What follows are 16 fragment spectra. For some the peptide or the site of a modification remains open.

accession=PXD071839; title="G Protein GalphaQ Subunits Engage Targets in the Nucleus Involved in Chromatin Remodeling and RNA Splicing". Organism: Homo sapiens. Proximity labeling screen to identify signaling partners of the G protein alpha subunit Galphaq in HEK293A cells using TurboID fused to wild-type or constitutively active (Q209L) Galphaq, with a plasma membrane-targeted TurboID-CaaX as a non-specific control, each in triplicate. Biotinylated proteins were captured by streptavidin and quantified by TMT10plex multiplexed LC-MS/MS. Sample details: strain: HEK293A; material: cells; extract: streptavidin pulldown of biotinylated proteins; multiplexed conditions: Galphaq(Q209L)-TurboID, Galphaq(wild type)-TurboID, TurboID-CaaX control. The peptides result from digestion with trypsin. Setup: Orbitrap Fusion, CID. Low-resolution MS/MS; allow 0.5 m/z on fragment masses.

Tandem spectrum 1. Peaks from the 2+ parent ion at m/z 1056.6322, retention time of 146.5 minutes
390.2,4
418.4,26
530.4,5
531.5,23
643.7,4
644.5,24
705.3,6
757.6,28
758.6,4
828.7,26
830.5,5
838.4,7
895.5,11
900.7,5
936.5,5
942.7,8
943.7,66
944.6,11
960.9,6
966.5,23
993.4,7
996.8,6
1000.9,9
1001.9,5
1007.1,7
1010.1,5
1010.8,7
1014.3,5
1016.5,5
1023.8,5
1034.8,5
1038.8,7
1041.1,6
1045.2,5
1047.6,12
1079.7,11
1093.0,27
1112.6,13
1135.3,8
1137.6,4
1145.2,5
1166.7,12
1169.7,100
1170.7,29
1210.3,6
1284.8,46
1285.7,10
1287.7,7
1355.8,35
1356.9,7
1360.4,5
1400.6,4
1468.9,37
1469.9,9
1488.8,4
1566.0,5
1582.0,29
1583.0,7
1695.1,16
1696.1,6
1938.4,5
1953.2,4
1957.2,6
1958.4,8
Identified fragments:
830.5	y7
1112.6	y10
1169.7	y11
1284.8	y12
1355.8	y13
1468.9	y14
1582.0	y15
1695.1	y16
418.4	b1
531.5	b2
644.5	b3
757.6	b4
828.7	b5
943.7	b6
1000.9	b7
1566.0	b13
1938.4	b16
530.4	y4-NH3
1038.8	y9-NH3
1047.6	prec-H2O++
758.6	b4 13C
944.6	b6 13C
1001.9	b7 13C
1170.7	y11 13C
1285.7	y12 13C
1356.9	y13 13C
1469.9	y14 13C
1583.0	y15 13C
1696.1	y16 13C
Interpretation: [TMTpro]-LIILAN[Deamidated]GGPQALVQIMR
Probability: 98%
Modified residues: a TMTpro tag on the N-terminus and deamidation on N6
Calculated monoisotopic mass: 2111.2461 Da
Error: +1.8 ppm

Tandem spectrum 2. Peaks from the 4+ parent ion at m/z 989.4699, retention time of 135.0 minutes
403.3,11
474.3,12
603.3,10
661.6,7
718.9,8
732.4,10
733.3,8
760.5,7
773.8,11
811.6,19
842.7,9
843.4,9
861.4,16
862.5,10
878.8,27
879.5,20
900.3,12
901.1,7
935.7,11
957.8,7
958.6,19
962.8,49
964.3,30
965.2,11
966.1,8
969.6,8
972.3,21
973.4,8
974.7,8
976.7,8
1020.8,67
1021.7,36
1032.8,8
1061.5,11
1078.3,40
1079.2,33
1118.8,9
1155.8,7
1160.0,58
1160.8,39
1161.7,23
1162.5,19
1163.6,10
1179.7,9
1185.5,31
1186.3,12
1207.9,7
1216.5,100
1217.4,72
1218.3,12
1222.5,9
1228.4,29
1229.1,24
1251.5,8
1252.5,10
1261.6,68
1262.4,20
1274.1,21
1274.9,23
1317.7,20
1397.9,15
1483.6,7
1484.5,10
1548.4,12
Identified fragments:
403.3	y3
474.3	y4
603.3	y5
732.4	y6
1061.5	y9
974.7	y25+++
661.6	b4
760.5	b5
976.7	b7
842.7	b14++
900.3	b15++
964.3	b16++
1020.8	b17++
1078.3	b18++
1160.0	b19++
1216.5	b20++
1274.1	b21++
1483.6	b25++
972.3	y8-H2O
843.4	b6-H2O or y7-H2O
861.4	y7 or b6
958.6	y16++ or b7-H2O
973.4	y8-H2O 13C
Interpretation: [TMTpro]-GSLVVTN[Deamidated]GGVEHDLDQIDYIDSC[Carbamidomethyl]TAEEEEAEVR
Probability: 45%
Alternative assignments: [TMTpro]-GSLVVTNGGVEHDLDQ[Deamidated]IDYIDSC[Carbamidomethyl]TAEEEEAEVR (15%)
Positional isomers that this scan does not fully resolve.

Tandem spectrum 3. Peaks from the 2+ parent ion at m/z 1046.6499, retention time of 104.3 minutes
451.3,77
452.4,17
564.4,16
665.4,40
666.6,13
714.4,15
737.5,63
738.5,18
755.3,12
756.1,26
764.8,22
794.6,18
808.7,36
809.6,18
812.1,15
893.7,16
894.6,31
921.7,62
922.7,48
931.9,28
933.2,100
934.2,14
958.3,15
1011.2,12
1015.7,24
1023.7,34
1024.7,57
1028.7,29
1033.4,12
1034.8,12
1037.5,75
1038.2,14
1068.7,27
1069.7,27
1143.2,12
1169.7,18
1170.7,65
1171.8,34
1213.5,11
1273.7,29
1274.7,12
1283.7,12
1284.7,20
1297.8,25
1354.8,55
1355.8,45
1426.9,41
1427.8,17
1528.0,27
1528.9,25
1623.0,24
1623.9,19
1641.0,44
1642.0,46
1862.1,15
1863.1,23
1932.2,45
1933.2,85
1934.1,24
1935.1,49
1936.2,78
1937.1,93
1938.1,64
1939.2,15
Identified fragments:
451.3	y1
564.4	y2
665.4	y3
794.6	y4
1023.7	y6
1170.7	y7
1283.7	y8
1354.8	y9
737.5	b1
808.7	b2
921.7	b3
1068.7	b4
1169.7	b5
1297.8	b6
1426.9	b7
1528.0	b8
1641.0	b9
1623.0	b9-H2O
893.7	a3
1037.5	prec-H2O++
452.4	y1 13C
666.6	y3 13C
738.5	b1 13C
809.6	b2 13C
1171.8	y7 13C
1355.8	y9 13C
1427.8	b7 13C
1528.9	b8 13C
1623.9	b9-H2O 13C
1642.0	b9 13C
Interpretation: [TMTpro]-K[TMTpro]AIFTQETIK[TMTpro] with an M+1 precursor
Probability: 98%
Modified residues: a TMTpro tag on the N-terminus, a TMTpro tag on K1 and a TMTpro tag on K10
Calculated monoisotopic mass: 2090.2921 Da

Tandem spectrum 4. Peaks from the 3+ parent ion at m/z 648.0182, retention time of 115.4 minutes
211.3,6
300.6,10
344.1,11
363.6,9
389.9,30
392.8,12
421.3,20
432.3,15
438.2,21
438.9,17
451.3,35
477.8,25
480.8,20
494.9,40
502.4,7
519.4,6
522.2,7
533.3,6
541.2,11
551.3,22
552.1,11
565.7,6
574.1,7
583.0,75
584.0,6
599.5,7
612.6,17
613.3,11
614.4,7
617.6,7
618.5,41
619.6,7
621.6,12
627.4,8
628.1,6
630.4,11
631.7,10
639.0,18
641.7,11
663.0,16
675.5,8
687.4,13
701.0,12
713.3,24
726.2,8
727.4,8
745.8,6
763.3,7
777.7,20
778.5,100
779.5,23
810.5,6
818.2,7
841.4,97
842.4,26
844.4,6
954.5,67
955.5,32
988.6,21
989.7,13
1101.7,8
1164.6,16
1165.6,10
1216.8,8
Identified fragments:
726.2	y6
363.6	y6++
841.4	y7
421.3	y7++
954.5	y8
477.8	y8++
1164.6	y10
583.0	y10++
663.0	y11++
519.4	b2
618.5	b3
778.5	b4
389.9	b4++
988.6	b6
494.9	b6++
1101.7	b7
551.3	b7++
1216.8	b8
502.4	b2-NH3
619.6	b3 13C
779.5	b4 13C
842.4	y7 13C
955.5	y8 13C
989.7	b6 13C
1165.6	y10 13C
Interpretation: [TMTpro]-LTVC[Carbamidomethyl]PIIN[Deamidated]GEDHLR
Probability: 90%
Modified residues: a TMTpro tag on the N-terminus, carbamidomethylation on C4 and deamidation on N8
Calculated monoisotopic mass: 1941.0314 Da
Error: +0.7 ppm

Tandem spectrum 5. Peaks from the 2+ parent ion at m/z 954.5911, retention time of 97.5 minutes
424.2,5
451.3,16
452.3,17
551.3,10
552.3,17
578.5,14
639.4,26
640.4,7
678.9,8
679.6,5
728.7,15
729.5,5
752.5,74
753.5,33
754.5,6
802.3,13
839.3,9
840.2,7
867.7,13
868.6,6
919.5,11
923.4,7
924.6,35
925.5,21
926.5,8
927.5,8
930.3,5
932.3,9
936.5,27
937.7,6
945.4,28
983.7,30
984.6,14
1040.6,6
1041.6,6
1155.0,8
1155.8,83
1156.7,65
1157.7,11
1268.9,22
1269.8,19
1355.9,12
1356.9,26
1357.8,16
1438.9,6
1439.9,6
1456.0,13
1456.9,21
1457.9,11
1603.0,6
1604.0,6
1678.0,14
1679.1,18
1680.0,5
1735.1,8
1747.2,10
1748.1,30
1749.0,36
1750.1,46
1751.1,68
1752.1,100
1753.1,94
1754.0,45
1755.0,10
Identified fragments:
451.3	y1
552.3	y2
639.4	y3
752.5	y4
867.7	y5
924.6	y6
1356.9	y7
1456.0	y8
728.7	y8++
452.3	b1
551.3	b2
983.7	b3
1040.6	b4
1155.8	b5
578.5	b5++
1268.9	b6
1355.9	b7
1456.9	b8
1439.9	b8-NH3
424.2	a1
678.9	y7++ or b7++
945.4	prec-H2O++
640.4	y3 13C
753.5	y4 13C
868.6	y5 13C
925.5	y6 13C
984.6	b3 13C
1156.7	b5 13C
1269.8	b6 13C
1357.8	y7 13C
1457.9	b8 13C
Interpretation: [TMTpro]-FVK[TMTpro]GDISTK[TMTpro] with an M+1 precursor
Probability: 99%
Modified residues: a TMTpro tag on the N-terminus, a TMTpro tag on K3 and a TMTpro tag on K9
Calculated monoisotopic mass: 1906.1709 Da

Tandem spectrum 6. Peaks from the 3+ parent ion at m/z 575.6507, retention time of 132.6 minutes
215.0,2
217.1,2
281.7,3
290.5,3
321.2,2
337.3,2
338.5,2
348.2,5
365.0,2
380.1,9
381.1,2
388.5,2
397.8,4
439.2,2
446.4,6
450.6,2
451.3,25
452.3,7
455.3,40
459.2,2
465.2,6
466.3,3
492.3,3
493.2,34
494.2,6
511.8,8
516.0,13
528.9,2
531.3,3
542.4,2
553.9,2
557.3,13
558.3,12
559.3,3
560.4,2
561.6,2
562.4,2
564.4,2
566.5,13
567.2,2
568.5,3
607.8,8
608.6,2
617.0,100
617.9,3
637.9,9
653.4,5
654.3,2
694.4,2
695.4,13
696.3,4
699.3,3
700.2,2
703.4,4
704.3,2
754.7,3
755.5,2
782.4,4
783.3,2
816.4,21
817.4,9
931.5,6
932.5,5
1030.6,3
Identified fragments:
451.3	y1
695.4	y3
348.2	y3++
397.8	y4++
455.3	y5++
511.8	y6++
568.5	y7++
617.0	y8++
380.1	b3
493.2	b4
703.4	b6
816.4	b7
931.5	b8
1030.6	b9
516.0	b9++
637.9	b11++
607.8	y8-H2O++
465.2	a4
381.1	b3 13C
452.3	y1 13C
494.2	b4 13C
696.3	y3 13C
704.3	b6 13C
817.4	b7 13C
Interpretation: TDYIPLLDVDEK[TMTpro]
Probability: 99%
Modified residues: a TMTpro tag on K12
Calculated monoisotopic mass: 1723.9205 Da
Error: +5.7 ppm

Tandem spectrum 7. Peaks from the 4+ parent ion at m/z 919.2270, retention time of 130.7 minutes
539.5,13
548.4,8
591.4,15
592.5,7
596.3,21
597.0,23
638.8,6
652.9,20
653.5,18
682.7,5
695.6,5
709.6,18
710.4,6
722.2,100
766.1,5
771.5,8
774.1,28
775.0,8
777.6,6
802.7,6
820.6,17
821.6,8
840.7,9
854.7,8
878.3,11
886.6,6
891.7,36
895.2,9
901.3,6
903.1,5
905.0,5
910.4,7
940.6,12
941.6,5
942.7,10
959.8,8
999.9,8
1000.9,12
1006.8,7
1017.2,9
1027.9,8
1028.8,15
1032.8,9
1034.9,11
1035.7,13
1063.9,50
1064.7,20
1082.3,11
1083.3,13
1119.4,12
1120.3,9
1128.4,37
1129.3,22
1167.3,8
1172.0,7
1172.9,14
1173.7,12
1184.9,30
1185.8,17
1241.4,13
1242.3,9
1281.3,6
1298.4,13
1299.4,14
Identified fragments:
682.7	y12++
820.6	y14++
878.3	y15++
942.7	y16++
1006.8	y17++
1034.9	y18++
1063.9	y19++
1128.4	y20++
1184.9	y21++
1241.4	y22++
1298.4	y23++
777.6	b4
940.6	b5
539.5	b6++
596.3	b7++
652.9	b8++
774.1	b10++
802.7	b11++
895.2	b13++
1017.2	b15++
709.6	b9++ or y19+++
941.6	b5 13C
Interpretation: [TMTpro]-EIETYHNLLEGGQEDFESSGAGK[TMTpro]IGLGGR with an M+2 precursor
Probability: 70%
Alternative assignments: [TMTpro]-EIETYHNLLEGGQ[Deamidated]EDFESSGAGK[TMTpro]IGLGGR with an M+1 precursor (25%)
The 1 Da shift has two readings: isotope or deamidation.

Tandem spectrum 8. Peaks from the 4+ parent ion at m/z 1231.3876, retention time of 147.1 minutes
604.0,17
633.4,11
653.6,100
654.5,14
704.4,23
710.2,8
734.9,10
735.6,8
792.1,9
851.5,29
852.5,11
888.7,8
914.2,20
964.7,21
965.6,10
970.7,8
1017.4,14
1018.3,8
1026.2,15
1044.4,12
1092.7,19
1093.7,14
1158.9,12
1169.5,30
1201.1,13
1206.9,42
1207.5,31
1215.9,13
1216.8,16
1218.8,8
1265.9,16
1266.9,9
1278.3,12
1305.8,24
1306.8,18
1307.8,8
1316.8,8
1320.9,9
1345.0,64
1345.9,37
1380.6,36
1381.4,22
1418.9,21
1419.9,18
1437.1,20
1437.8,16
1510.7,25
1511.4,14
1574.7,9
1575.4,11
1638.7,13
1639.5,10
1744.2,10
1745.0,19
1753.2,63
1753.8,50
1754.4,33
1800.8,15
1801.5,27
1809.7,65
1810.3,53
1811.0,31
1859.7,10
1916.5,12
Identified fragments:
734.9	y12++
1216.8	y20++
1316.8	y22++
1345.0	y23++
1380.6	y24++
1510.7	y26++
1753.2	y30++
1809.7	y31++
633.4	b3
704.4	b4
851.5	b5
964.7	b6
1092.7	b7
604.0	b8++
1305.8	b9
653.6	b9++
1418.9	b10
1206.9	y31+++ or b8
852.5	b5 13C
1093.7	b7 13C
1306.8	b9 13C
1419.9	b10 13C
Interpretation: [TMTpro]-TNIAFLQNVLNNQQFLAGTVDTQFIDEN[Deamidated]PELFQLRPAQNR
Probability: 40%
Alternative assignments: [TMTpro]-TNIAFLQNVLNNQQFLAGTVDTQ[Deamidated]FIDENPELFQLRPAQNR (15%); [TMTpro]-TNIAFLQNVLNNQQFLAGTVDTQFIDENPELFQLRPAQN[Deamidated]R (10%); [TMTpro]-TNIAFLQNVLNNQQFLAGTVDTQFIDENPELFQ[Deamidated]LRPAQNR (5%)
Positional isomers that this scan does not fully resolve.

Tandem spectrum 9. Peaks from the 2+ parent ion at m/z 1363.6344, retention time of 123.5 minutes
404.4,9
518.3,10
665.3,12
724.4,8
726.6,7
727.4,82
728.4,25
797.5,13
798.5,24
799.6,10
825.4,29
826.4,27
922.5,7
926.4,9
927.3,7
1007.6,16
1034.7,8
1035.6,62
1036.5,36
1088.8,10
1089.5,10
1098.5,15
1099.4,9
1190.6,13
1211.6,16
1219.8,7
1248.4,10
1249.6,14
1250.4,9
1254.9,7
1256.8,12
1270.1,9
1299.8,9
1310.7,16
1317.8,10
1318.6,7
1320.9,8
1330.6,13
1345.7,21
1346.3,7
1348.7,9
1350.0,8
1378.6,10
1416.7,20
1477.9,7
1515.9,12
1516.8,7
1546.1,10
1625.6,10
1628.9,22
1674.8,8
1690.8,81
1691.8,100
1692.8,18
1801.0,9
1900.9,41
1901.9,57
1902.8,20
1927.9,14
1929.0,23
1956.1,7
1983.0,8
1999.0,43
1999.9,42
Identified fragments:
727.4	y7
798.5	y8
926.4	y9
1089.5	y10
1249.6	y11
1378.6	y12
1691.8	y15
1901.9	y17
404.4	b1
518.3	b2
665.3	b3
825.4	b4
922.5	b5
1035.6	b6
1219.8	b8
1348.7	b9
1477.9	b10
1801.0	b12
1929.0	b13
1674.8	y15-NH3
1330.6	b9-H2O
1983.0	b14-NH3
797.5	a4
1007.6	a6
1320.9	a9
1900.9	a13
728.4	y7 13C
799.6	y8 13C
1036.5	b6 13C
1692.8	y15 13C
1902.8	y17 13C
Interpretation: [TMTpro]-VNFC[Carbamidomethyl]PLPSEQ[Deamidated]C[Carbamidomethyl]YQAPGGPEDR
Probability: 90%
Modified residues: a TMTpro tag on the N-terminus, carbamidomethylation on C4, deamidation on Q10 and carbamidomethylation on C11
Calculated monoisotopic mass: 2725.2437 Da
Error: +3.9 ppm

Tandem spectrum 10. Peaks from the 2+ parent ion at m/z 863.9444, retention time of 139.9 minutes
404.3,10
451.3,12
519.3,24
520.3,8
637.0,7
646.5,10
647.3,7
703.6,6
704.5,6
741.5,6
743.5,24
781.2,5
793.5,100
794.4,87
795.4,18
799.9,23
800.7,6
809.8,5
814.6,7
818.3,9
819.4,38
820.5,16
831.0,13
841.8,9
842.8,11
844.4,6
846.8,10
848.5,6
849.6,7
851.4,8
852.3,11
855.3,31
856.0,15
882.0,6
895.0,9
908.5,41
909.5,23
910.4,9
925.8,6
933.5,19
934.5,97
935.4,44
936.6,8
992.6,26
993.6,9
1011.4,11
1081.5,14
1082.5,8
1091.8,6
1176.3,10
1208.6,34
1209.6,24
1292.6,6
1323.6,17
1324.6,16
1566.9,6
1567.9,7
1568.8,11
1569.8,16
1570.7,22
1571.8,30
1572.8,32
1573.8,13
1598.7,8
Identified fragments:
646.5	y5
793.5	y6
908.5	y7
1208.6	y10
1323.6	y11
404.3	b1
519.3	b2
704.5	b4
819.4	b5
934.5	b6
1081.5	b7
1292.6	b9
855.3	prec-H2O++
520.3	b2 13C
820.5	b5 13C
909.5	y7 13C
935.4	b6 13C
1082.5	b7 13C
1209.6	y10 13C
1324.6	y11 13C
Interpretation: [TMTpro]-VN[Deamidated]NADDFPNLFR
Probability: 98%
Modified residues: a TMTpro tag on the N-terminus and deamidation on N2
Calculated monoisotopic mass: 1725.8647 Da
Error: +5.5 ppm

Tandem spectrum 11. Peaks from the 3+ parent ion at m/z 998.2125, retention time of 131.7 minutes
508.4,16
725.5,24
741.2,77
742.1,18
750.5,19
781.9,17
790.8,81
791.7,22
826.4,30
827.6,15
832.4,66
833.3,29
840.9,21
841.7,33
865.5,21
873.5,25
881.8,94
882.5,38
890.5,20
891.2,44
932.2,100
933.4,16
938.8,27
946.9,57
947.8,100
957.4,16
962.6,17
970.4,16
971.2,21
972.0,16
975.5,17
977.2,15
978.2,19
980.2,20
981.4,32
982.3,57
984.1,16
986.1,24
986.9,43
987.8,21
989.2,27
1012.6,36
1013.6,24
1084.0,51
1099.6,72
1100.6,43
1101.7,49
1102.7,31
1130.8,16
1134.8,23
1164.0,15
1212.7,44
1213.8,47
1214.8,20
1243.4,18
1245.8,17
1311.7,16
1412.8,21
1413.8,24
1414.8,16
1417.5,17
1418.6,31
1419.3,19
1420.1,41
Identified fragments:
508.4	y2
725.5	y4
826.4	y5
1012.6	y7
1099.6	y8
1212.7	y9
1311.7	y10
1412.8	y11
873.5	b5
986.9	b6
1101.7	b7
741.2	b10++
790.8	b11++
890.5	b13++
946.9	b14++
1084.0	b17++
881.8	b13-H2O++
827.6	y5 13C
987.8	b6 13C
1013.6	y7 13C
1100.6	y8 13C
1102.7	b7 13C
Interpretation: [TMTpro]-ELVNLIDNHQVTVISGETGC[Carbamidomethyl]GK[TMTpro] with an M+1 precursor
Probability: 40%
Alternative assignments: [TMTpro]-ELVNLIDN[Deamidated]HQVTVISGETGC[Carbamidomethyl]GK[TMTpro] (25%); [TMTpro]-ELVNLIDNHQ[Deamidated]VTVISGETGC[Carbamidomethyl]GK[TMTpro] (15%)

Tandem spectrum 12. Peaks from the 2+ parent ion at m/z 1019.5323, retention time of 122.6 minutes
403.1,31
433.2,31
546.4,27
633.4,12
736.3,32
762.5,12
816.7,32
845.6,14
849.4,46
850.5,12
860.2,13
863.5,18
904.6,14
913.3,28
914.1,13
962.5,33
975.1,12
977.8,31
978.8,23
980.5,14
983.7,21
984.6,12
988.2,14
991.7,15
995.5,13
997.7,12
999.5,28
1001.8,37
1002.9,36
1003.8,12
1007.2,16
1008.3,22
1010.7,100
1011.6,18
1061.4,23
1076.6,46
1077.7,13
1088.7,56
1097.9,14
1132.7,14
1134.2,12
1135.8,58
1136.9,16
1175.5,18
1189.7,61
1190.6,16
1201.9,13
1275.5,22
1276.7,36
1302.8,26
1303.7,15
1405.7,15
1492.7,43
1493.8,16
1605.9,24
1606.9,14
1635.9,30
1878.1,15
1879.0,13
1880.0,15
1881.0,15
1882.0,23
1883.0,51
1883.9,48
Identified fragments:
403.1	y3
736.3	y6
849.4	y7
962.5	y8
1175.5	y10
1276.7	y11
1405.7	y12
1492.7	y13
1605.9	y14
433.2	b1
546.4	b2
633.4	b3
762.5	b4
863.5	b5
1076.6	b7
1189.7	b8
1302.8	b9
1635.9	b12
845.6	b5-H2O
1010.7	prec-H2O++
850.5	y7 13C
1077.7	b7 13C
1190.6	b8 13C
1303.7	b9 13C
1493.8	y13 13C
1606.9	y14 13C
Interpretation: [TMTpro]-QISETNVILSMDNNR
Probability: 99%
Modified residues: a TMTpro tag on the N-terminus
Calculated monoisotopic mass: 2037.0485 Da
Error: +0.7 ppm

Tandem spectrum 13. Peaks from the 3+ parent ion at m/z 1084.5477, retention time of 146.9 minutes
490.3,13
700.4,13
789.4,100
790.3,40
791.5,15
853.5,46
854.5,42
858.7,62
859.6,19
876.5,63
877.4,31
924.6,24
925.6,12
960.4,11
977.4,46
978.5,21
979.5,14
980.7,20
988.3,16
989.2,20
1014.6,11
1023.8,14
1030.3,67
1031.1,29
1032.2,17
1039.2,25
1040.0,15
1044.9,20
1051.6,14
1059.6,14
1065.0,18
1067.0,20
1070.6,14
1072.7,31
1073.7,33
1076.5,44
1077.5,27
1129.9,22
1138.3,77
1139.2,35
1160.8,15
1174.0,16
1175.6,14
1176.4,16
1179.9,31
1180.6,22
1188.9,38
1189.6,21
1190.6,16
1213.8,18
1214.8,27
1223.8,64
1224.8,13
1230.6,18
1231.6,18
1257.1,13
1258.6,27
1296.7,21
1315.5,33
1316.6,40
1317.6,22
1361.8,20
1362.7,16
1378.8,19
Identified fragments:
789.4	y7
876.5	y8
977.4	y9
1076.5	y10
1175.6	y11
490.3	b2
700.4	b4
1072.7	b7
1230.6	b9
1361.8	b10
858.7	b11++
988.3	b13++
1039.2	b14++
1138.3	b16++
1188.9	b17++
960.4	y9-NH3
1258.6	y12-H2O
790.3	y7 13C
877.4	y8 13C
978.5	y9 13C
1077.5	y10 13C
1362.7	b10 13C
Interpretation: [TMTpro]-GQPLC[Carbamidomethyl]VLSAMK[Biotin]METVVTSPMEGTVR
Probability: 90%
Modified residues: a TMTpro tag on the N-terminus, carbamidomethylation on C5 and biotinylation on K11
Calculated monoisotopic mass: 3250.6217 Da
Error: -0.1 ppm

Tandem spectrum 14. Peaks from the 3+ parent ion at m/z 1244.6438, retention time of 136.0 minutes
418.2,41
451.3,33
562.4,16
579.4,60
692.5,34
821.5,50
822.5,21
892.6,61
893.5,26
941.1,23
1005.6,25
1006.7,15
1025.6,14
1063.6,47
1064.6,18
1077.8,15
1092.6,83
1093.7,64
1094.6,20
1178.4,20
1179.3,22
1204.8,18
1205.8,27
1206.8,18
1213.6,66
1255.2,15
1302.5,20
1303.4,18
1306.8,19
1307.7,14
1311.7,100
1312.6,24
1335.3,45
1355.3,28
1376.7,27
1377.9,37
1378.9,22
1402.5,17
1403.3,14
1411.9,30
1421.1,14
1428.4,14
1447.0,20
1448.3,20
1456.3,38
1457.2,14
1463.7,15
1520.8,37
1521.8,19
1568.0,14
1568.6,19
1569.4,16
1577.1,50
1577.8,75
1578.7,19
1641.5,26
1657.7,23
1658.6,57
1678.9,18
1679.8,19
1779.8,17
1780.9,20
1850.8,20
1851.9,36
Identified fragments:
451.3	y1
579.4	y2
692.5	y3
821.5	y4
892.6	y5
1005.6	y6
1092.6	y7
1205.8	y8
1306.8	y9
1377.9	y10
941.1	y14++
1077.8	y17++
1335.3	y22++
1428.4	y23++
1657.7	y28++
418.2	b1
1063.6	b7
1376.7	b10
1463.7	b11
1851.9	b15
1213.6	b20++
1421.1	b24++
1456.3	b25++
1520.8	b26++
1577.1	b27++
1641.5	b28++
562.4	y2-NH3
1204.8	b20-H2O++
1255.2	b21-H2O++
1311.7	b22-H2O++
1355.3	b23-H2O++
1411.9	b24-H2O++
1178.4	b19++ or y19++
822.5	y4 13C
893.5	y5 13C
1064.6	b7 13C
1093.7	y7 13C
1206.8	y8 13C
1307.7	y9 13C
1378.9	y10 13C
Interpretation: [TMTpro]-LPSSSTWGQQSN[Deamidated]TTAC[Carbamidomethyl]QSQATLSLAEIQK[TMTpro]
Probability: 75%
Alternative assignments: [TMTpro]-LPSSSTWGQQ[Deamidated]SNTTAC[Carbamidomethyl]QSQATLSLAEIQK[TMTpro] (5%); [TMTpro]-LPSSSTWGQ[Deamidated]QSNTTAC[Carbamidomethyl]QSQATLSLAEIQK[TMTpro] (5%); [TMTpro]-LPSSSTWGQQSNTTAC[Carbamidomethyl]Q[Deamidated]SQATLSLAEIQK[TMTpro] (5%)
Positional isomers that this scan does not fully resolve.

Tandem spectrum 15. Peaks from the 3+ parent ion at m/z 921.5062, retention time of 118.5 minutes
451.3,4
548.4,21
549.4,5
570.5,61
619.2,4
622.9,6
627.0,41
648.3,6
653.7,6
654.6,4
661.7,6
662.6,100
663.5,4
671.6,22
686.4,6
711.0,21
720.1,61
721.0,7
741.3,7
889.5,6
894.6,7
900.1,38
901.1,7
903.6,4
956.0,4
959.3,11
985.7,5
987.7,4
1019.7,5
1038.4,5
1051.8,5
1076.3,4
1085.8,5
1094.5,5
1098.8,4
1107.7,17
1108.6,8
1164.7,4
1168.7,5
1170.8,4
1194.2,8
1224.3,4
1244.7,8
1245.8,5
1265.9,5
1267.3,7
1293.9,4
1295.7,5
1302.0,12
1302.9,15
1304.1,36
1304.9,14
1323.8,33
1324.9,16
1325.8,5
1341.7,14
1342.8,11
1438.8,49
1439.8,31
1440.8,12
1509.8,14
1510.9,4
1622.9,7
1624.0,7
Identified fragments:
889.5	y7
1244.7	y10
622.9	y10++
1341.7	y11
671.6	y11++
1438.8	y12
720.1	y12++
1509.8	y13
1622.9	y14
1085.8	y16++
570.5	b5++
627.0	b6++
1323.8	b7
662.6	b7++
711.0	b8++ or y12-H2O++
1245.8	y10 13C
1324.9	b7 13C
1342.8	y11 13C
1439.8	y12 13C
1510.9	y13 13C
1624.0	y14 13C
Interpretation: [TMTpro]-ASEK[TMTpro]DIAPPPEEC[Carbamidomethyl]LQLLSR with an M+1 precursor
Probability: 99%
Modified residues: a TMTpro tag on the N-terminus, a TMTpro tag on K4 and carbamidomethylation on C13
Calculated monoisotopic mass: 2760.4977 Da

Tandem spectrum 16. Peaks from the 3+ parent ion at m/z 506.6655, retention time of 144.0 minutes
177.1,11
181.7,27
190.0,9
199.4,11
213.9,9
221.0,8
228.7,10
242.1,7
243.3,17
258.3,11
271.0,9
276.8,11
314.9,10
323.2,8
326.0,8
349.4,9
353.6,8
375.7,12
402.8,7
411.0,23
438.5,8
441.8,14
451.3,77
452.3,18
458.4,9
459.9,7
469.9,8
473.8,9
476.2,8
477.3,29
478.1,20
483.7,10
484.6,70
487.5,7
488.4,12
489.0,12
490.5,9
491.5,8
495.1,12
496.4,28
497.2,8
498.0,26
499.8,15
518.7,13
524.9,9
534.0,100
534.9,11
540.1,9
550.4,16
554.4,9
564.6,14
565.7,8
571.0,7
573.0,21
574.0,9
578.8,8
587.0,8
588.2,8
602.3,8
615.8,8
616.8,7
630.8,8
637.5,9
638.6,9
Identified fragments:
451.3	y1
411.0	b5++
484.6	b6++
534.0	b7++
550.4	y2 or y7++
452.3	y1 13C
Interpretation: [TMTpro]-IFALAFVK[TMTpro] with an M+1 precursor
Probability: 60%